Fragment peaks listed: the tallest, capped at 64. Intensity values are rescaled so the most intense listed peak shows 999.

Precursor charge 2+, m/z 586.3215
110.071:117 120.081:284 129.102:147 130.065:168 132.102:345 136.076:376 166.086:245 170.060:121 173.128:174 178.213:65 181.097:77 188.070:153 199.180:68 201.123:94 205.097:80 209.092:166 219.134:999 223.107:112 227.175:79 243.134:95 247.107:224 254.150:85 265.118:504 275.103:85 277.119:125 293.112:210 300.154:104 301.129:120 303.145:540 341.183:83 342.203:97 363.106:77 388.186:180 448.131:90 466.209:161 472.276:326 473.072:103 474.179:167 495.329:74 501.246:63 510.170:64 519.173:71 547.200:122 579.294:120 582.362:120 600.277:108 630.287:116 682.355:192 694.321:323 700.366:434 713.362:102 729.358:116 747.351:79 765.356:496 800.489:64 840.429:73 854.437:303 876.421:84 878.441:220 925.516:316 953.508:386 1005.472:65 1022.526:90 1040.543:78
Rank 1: [Gln->pyro-Glu]-QPYSKLPGVSL (confident)
Modified residues: cyclisation to pyroglutamate on the N-terminus; Theoretical neutral mass: 1170.6285 Da; Bond coverage: 6 of 10; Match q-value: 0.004; Species: Homo sapiens; Order taken from the database: Q1-P2, S4-L6, P7-G8
Annotated peaks:
  132.102 y1
  136.076 Y immonium
  181.097 a2
  201.123 y2-H2O
  209.092 b2
  219.134 y2
  254.150 internal PGV
  341.183 internal PGVS
  472.276 y5
  682.355 b6-H2O
  700.366 b6
  800.489 y8
  854.437 b8
  925.516 a9
  953.508 b9
  1022.526 b10-H2O
  1040.543 b10
Apparently also in the isolation window: EYLADLYHF (2+, m/z 585.78): y1 166.086, b2 293.112, y2 303.145, y3 466.209, y4 579.294, y5 694.321, y6 765.356, y7 878.441, b8 1005.472

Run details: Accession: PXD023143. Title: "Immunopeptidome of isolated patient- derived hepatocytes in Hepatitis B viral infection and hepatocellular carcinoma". This one is from Homo sapiens. Sample details: extract: HLA-I bound peptides (immunoprecipitation). No protease step here; the peptides were measured undigested. MS instrument: Orbitrap Fusion Lumos | fragmentation: HCD.